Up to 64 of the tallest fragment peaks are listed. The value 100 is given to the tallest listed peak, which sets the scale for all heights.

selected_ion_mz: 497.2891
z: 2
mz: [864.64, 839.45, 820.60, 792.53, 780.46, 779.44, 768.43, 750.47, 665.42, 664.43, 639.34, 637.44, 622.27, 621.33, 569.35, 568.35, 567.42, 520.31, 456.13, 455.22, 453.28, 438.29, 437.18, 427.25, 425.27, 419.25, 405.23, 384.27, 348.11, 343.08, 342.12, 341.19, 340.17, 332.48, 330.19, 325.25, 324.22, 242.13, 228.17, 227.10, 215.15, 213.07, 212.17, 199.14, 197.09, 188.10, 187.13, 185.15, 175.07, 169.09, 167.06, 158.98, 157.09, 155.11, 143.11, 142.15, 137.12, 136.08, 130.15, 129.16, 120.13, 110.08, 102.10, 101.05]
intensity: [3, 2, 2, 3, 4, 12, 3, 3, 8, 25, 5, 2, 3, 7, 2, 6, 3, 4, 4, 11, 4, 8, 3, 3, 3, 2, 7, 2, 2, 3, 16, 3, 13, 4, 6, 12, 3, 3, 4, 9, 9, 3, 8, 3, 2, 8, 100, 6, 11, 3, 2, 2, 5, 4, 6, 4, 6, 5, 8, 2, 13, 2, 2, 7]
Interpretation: TIDPELLGK[Label:13C(6)15N(2)]
How sure: 0.99
Formula: C38[13C]6H76N8[15N]2O15 | Calculated mass: 992.5634 Da | Explained intensity: 47% | Bonds covered: 7 of 8 | From protein: N-acetylglucosamine-6-sulfatase (GNS, P15586) | Protein positions: 494-502 | Organism: Homo sapiens | Order taken from the database: T1-I2
Interpreted peaks: 155.11 = y_1, 212.17 = y_2, 325.25 = y_3, 438.29 = y_4, 567.42 = y_5, 664.43 = y_6, 779.44 = y_7, 215.15 = b_2, 330.19 = b_3, 427.25 = b_4, 839.45 = b_8, 137.12 = y_1-18, 197.09 = b_2-18, 187.13 = a_2, 665.42 = y_6 M+1, 780.46 = y_7 M+1

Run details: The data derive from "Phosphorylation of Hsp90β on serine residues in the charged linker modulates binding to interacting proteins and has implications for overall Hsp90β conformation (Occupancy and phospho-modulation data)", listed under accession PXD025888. In terms of species, the sample is from Homo sapiens. MS instrument: Orbitrap Fusion. The fragment scans are low resolution (about ±0.5 m/z).